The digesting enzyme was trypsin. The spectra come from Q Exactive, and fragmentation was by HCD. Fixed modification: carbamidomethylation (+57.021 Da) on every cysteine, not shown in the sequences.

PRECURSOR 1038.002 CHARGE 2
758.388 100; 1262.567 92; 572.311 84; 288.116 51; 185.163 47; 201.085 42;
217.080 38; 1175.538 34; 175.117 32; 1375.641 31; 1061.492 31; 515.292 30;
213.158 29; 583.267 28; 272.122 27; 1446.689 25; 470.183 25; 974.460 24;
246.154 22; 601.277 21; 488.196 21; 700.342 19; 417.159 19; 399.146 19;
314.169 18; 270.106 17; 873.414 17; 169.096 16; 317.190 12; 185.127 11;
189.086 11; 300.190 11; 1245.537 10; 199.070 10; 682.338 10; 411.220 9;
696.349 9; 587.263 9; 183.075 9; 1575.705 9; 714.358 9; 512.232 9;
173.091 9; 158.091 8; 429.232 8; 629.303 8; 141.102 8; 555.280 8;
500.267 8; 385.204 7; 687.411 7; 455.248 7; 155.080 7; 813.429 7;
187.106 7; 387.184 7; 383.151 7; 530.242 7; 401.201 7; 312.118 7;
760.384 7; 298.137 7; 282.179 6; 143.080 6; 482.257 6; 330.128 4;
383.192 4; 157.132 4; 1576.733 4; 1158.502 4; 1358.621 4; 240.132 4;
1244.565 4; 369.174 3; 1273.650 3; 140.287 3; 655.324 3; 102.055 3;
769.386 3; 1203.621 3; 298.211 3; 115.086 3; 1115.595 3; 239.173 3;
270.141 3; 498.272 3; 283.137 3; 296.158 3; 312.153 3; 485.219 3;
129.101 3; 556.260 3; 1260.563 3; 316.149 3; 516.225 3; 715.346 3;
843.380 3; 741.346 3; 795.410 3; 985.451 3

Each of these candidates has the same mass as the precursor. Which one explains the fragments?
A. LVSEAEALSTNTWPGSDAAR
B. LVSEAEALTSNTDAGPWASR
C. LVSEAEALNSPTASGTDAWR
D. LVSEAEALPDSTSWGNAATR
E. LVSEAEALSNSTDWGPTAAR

The answer is E.

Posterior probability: 0.99
Peak assignments: 102.055 (immonium E), 115.086 (internal-AA-CO), 143.080 (internal-AA), 155.080 (internal-GP), 157.132 (internal-AL-CO), 158.091 (y1-NH3+), 169.096 (internal-VS-H2O), 173.091 (internal-TA), 175.117 (y1+), 183.075 (internal-EA-H2O), 185.127 (internal-AL), 185.163 (a2+), 187.106 (internal-VS), 189.086 (internal-ST), 199.070 (internal-SE-H2O), 201.085 (internal-EA), 213.158 (b2+), 217.080 (internal-SE), 246.154 (y2+), 270.106 (internal-SEA-H2O), 270.141 (internal-PTA), 272.122 (internal-AEA), 282.179 (b3-H2O+), 288.116 (internal-SEA), 296.158 (internal-EAL-H2O), 298.137 (internal-VSE-H2O), 300.190 (b3+), 312.118 (internal-EAE-H2O), 314.169 (internal-EAL), 316.149 (internal-VSE), 317.190 (y3+), 330.128 (internal-EAE), 385.204 (internal-AEAL), 387.184 (internal-VSEA), 401.201 (internal-EALS), 411.220 (b4-H2O+), 417.159 (internal-SEAE), 429.232 (b4+), 482.257 (b5-H2O+), 500.267 (b5+), 515.292 (y5+), 555.280 (y6-NH3+), 572.311 (y6+), 629.303 (b6+), 682.338 (b7-H2O+), 700.342 (b7+), 758.388 (y7+), 795.410 (b8-H2O+), 813.429 (b8+), 873.414 (y8+), 974.460 (y9+), 1061.492 (y10+), 1158.502 (y11-NH3+), 1175.538 (y11+), 1244.565 (y12-H2O+), 1245.537 (y12-NH3+), 1262.567 (y12+), 1358.621 (y13-NH3+), 1375.641 (y13+), 1446.689 (y14+)